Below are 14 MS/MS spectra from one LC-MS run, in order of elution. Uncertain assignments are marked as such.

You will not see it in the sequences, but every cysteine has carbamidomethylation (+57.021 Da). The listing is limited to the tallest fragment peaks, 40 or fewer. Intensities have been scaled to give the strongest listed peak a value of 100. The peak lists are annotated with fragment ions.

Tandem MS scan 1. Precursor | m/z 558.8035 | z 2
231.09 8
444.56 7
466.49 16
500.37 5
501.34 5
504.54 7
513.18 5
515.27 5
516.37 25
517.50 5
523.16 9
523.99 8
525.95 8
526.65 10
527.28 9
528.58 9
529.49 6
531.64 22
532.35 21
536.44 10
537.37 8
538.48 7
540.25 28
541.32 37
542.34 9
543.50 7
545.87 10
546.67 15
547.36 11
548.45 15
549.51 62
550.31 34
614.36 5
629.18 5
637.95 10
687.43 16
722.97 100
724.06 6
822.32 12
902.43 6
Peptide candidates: unassigned

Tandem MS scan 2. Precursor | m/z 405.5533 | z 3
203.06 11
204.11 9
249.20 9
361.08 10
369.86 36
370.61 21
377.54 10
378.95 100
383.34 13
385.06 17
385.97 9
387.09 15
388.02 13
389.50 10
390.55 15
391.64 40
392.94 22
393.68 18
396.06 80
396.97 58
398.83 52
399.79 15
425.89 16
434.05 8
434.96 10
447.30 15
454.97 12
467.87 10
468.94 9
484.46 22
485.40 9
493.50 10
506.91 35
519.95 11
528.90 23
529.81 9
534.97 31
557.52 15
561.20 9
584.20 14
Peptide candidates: no confident match

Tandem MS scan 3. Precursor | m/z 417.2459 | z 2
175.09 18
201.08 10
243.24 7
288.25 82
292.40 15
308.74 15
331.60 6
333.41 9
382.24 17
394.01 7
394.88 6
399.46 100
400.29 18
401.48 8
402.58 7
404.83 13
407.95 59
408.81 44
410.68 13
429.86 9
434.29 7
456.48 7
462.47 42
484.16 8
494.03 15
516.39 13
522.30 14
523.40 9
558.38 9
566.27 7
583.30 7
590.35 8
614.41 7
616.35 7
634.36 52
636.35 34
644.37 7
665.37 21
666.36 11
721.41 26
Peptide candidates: unidentified

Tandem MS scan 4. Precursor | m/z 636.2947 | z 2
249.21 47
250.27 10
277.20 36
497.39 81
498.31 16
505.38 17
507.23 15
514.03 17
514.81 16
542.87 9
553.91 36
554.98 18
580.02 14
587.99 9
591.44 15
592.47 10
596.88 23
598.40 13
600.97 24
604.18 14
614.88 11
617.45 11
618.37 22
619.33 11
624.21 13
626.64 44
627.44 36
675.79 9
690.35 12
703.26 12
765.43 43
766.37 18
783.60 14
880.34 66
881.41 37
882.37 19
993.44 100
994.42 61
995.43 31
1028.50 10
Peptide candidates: no confident match

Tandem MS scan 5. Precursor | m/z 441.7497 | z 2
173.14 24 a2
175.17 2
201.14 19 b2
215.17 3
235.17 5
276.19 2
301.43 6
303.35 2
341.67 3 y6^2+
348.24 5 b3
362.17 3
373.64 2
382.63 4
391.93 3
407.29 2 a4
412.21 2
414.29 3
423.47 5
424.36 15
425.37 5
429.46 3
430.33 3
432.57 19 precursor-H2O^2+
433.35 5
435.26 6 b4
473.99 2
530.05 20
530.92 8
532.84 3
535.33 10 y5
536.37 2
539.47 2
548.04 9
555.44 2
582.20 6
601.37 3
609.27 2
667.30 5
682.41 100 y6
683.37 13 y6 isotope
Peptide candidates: {"SLFSTLSK": "65%"}

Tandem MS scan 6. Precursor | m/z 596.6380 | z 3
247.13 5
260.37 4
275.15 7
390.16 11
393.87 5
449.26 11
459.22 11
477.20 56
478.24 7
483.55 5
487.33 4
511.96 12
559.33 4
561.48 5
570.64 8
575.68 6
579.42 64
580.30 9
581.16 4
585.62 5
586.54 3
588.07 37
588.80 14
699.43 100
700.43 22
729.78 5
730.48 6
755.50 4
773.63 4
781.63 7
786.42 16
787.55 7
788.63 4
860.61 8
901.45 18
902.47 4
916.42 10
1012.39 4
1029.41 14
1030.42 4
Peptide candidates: no confident match

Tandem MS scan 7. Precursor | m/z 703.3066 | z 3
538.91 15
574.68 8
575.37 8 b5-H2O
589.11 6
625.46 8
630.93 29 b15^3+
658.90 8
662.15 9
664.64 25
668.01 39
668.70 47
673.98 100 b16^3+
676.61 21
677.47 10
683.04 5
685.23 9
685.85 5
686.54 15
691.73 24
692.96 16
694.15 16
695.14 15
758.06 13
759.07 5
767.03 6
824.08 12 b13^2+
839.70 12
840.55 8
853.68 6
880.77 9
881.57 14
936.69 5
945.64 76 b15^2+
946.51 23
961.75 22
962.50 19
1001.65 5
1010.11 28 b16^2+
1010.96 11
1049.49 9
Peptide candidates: {"YGLMKDDNYQRFDNEEA": "65%"}

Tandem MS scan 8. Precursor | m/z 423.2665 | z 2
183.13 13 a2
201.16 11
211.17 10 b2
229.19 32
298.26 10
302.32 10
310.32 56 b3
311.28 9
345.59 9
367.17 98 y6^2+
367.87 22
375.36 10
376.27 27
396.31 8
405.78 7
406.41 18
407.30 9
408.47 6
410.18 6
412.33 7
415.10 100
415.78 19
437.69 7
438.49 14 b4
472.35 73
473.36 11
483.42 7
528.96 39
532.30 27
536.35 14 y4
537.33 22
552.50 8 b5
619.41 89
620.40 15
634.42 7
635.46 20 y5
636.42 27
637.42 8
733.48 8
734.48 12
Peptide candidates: {"LPVKNFK": "40%", "LPVTLFR": "25%"}
More than one sequence is compatible with the scan.

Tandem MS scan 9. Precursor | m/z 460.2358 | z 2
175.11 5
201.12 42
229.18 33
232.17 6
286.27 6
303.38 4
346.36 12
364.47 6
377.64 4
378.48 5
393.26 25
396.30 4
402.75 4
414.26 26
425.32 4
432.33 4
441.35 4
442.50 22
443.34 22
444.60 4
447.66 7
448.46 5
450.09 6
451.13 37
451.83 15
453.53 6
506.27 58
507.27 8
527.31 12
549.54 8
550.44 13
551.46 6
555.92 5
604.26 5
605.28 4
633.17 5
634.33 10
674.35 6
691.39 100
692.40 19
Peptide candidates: no reliable match

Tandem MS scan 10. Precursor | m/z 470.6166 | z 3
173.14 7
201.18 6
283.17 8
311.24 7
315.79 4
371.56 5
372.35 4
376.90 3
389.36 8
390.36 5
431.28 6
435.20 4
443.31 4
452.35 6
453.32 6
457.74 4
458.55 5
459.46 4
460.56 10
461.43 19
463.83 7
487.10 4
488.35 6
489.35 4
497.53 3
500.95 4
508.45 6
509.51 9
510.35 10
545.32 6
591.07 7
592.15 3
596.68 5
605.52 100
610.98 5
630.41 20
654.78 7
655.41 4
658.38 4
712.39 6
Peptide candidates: unidentified

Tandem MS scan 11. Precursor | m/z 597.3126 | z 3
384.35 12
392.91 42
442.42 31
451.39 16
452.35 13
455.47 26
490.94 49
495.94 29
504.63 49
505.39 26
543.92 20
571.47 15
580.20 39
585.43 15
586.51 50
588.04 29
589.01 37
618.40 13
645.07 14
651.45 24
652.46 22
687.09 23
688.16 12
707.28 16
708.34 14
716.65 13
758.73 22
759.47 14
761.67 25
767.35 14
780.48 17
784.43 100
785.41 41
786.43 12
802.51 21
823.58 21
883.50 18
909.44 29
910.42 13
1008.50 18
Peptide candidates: unknown

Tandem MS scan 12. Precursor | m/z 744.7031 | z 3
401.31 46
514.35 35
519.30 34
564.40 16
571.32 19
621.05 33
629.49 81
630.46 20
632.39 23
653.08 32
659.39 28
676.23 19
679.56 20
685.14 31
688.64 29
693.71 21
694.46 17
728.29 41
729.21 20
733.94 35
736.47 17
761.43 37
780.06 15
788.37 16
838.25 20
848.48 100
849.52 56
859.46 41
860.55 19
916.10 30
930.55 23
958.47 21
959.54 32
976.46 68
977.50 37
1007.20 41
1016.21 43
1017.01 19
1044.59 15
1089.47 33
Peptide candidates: unknown

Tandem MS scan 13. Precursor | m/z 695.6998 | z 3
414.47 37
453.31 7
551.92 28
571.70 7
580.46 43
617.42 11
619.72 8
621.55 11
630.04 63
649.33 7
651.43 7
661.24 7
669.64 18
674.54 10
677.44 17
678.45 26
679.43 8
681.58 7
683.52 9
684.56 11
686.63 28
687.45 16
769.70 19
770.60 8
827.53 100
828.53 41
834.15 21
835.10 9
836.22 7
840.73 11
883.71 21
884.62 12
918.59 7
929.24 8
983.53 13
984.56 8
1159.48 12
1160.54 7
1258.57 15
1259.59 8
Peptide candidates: unassigned

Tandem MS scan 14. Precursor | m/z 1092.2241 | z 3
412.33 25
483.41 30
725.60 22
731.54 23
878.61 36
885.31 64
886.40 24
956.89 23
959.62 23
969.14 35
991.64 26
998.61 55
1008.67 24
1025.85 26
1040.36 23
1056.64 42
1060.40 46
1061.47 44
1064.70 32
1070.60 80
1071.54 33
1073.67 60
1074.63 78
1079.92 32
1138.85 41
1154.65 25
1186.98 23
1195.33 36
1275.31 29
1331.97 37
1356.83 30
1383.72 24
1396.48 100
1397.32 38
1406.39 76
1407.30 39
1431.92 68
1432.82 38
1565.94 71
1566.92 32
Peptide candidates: no reliable match

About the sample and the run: Derived from Magallana gigas. The sample was digested using trypsin. Precursor fragmentation: CID. MS2 resolution: low (0.5 m/z tolerance).